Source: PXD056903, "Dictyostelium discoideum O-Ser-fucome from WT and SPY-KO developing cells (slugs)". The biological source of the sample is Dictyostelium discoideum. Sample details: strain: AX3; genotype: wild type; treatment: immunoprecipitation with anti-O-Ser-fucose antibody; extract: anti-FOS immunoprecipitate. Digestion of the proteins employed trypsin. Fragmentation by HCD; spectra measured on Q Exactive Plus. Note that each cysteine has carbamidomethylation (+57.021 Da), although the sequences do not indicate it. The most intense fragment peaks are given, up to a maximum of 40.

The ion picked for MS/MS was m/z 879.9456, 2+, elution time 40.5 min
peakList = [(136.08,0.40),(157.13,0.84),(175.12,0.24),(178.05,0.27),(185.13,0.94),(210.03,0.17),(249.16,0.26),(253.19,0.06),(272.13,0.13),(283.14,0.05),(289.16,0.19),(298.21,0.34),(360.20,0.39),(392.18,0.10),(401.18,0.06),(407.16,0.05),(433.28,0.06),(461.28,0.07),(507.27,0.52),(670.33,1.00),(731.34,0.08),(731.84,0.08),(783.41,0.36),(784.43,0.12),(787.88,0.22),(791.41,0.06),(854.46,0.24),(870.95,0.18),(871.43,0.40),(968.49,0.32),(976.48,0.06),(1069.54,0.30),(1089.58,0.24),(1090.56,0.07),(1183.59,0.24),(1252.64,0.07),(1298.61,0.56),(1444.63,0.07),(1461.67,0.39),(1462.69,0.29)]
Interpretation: AILYDNTNAIYFANR
Estimated confidence: almost certain
Modifications: none
Molecular formula: C80H119N21O24
Monoisotopic mass: 1757.8737 Da
Mass error: +1.7 ppm
Protein match: Small glutamine-rich tetratricopeptide repeat-containing protein (sgt, Q54VG4)
Position in protein: 171-185
Observed mass: 1757.877 Da
Assignments: 175.12: y1 +R | 289.16: y2 +N | 360.20: y3 +A | 507.27: y4 +F | 670.33: y5 +Y | 783.41: y6 +I | 854.46: y7 +A | 968.49: y8 +N | 1069.54: y9 +T | 1183.59: y10 +N | 1298.61: y11 +D | 1461.67: y12 +Y | 731.34: y12 2+ | 787.88: y13 2+ +L | 185.13: b2 +AI | 298.21: b3 +L | 461.28: b4 +Y | 976.48: b9 | 272.13: y2-NH3 | 157.13: a2 | 433.28: a4 | 870.95: prec-H2O 2+ | 871.43: prec-NH3 2+ | 392.18: int LYD | 401.18: int NTNA | 136.08: imm. Y | 731.84: y12 2+ isotope